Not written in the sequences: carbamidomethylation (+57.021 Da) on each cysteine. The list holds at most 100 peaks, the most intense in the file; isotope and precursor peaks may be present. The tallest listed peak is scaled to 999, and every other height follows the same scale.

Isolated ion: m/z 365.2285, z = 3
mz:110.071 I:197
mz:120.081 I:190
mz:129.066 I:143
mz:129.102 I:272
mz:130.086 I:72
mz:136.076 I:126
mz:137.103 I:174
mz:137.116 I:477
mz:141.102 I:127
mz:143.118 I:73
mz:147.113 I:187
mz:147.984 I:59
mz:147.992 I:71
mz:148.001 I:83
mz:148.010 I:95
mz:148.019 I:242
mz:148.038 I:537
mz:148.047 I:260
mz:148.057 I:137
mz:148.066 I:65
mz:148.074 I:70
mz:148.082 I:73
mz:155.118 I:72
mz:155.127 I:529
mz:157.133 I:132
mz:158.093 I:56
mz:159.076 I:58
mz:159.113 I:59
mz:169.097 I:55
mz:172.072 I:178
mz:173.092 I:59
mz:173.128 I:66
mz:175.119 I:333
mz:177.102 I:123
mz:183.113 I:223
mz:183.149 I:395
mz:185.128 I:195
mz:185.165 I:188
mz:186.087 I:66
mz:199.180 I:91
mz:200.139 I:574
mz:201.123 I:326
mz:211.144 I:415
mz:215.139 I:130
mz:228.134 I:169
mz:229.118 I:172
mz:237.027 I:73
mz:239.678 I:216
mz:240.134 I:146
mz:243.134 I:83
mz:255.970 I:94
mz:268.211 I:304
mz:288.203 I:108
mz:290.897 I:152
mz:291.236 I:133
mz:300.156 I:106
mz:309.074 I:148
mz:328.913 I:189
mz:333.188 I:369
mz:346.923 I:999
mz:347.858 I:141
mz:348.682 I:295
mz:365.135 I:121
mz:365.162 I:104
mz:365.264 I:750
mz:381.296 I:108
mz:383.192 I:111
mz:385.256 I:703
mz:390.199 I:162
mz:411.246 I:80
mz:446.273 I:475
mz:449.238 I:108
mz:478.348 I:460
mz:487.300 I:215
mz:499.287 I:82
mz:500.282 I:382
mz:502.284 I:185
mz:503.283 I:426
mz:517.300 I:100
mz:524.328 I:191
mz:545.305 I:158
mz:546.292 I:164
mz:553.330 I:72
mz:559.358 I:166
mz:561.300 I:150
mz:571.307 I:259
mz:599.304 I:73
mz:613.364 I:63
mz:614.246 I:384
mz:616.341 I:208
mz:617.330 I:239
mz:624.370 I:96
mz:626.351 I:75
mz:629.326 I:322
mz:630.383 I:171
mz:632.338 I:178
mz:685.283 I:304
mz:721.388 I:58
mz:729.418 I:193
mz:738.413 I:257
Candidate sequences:
#1 K[Label:13C(6)15N(2)]HDLNPLIK[Label:13C(6)15N(2)] 0.40
#2 something else 0.60
What each peak is: y1 = 155.13, y2 = 268.21, y3 = 381.30, y4 = 478.35, y4^2 = 239.68, b4 = 502.28, y1-H2O = 137.12, b4-NH3^2 = 243.13, b5-NH3 = 599.30, b5-NH3^2 = 300.16, b6-NH3^2 = 348.68, H immonium = 110.07

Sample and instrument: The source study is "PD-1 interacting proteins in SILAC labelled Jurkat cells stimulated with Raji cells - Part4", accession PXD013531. The specimen is from Homo sapiens. Conditions of this sample: strain: Jurkat T cells with heavy-labelled Raji B cells; material: PD-1-OST affinity-purified complexes from cell lysate; extract: Strep-Tactin affinity purification. Proteins were subjected to digestion with trypsin. Acquisition instrument: Orbitrap Fusion Lumos. Fragments with a clear isotope pattern were recalculated as singly charged ions.